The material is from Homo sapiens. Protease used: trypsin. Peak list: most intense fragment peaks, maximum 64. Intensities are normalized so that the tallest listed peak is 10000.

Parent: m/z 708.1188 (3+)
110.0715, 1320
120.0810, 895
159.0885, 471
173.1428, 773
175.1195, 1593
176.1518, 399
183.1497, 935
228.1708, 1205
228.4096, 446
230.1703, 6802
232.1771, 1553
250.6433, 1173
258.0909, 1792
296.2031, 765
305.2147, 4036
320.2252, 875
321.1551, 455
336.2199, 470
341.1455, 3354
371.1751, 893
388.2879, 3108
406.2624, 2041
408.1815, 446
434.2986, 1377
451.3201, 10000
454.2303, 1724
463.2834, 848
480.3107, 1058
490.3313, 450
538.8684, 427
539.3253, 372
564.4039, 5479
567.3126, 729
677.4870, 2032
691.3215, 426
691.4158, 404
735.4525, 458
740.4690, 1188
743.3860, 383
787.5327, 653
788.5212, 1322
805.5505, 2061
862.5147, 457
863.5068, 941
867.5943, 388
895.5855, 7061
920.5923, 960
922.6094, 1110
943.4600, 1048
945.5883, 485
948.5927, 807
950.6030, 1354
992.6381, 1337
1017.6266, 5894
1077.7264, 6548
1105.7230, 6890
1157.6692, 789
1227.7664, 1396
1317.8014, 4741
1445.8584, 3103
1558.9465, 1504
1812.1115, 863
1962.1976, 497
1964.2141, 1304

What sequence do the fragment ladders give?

The precursor ion at m/z 708.1188 carries charge 3+, so its neutral mass is 2121.335 Da.

From the C-terminus, the y series, with water plus one proton (19.018) as its origin:
y1 451.3201: +432.3023 = K(+304.21)
y2 564.4039: +113.0838 = L/I
y3 677.4870: +113.0831 = L/I
y4 805.5505: +128.0635 = Q
y6 1017.6266: +212.0761 = a gap (could be D + P, in either order)
y8 1227.7664: +210.1398 = a gap (could be L/I + P, in either order)
MH+ exceeds the last y ion by 894.58, corresponding to residues left unassigned

b series from the N-terminal end, starting value H+ (1.007):
b1 406.2624: +405.2551 = T with the terminal +304.21
b2 463.2834: +57.0210 = G
b3 895.5855: +432.3021 = K(+304.21)
b4 992.6381: +97.0526 = P
b5 1105.7230: +113.0849 = L/I
b7 1317.8014: +212.0784 = a gap (could be D + P, in either order)
b8 1445.8584: +128.0570 = Q
b9 1558.9465: +113.0881 = L/I
MH+ less water exceeds the last b ion by 545.38, corresponding to a gap (could be K(+304.21) + L/I, in either order)

These steps get as far as [TMTpro]-TGK[TMTpro]PL[212.0784]QLLK[TMTpro], leaving the gaps open. L stands for leucine or isoleucine, which have the same mass.

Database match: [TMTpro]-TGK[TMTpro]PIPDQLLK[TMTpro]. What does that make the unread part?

212.0784 Da is PD, whose residues add up to 212.080.
Total: 2121.334 Da calculated, 2121.335 Da from the precursor.

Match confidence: almost certain
Peak assignments: whole tag = 305.2147 | int. PDQ = 341.1455 | b1 = 406.2624 | y1 = 451.3201 | int. IPDQ = 454.2303 | b2 = 463.2834 | int. GK[TMTpro] = 490.3313 | y2 = 564.4039 | int. PDQLL = 567.3126 | y3 = 677.4870 | y4-H2O = 787.5327 | y4-NH3 = 788.5212 | y4 = 805.5505 | a3 = 867.5943 | b3 = 895.5855 | b4 = 992.6381 | y6 = 1017.6266 | a5 = 1077.7264 | b5 = 1105.7230 | y8 = 1227.7664 | b7 = 1317.8014 | b8 = 1445.8584 | b9 = 1558.9465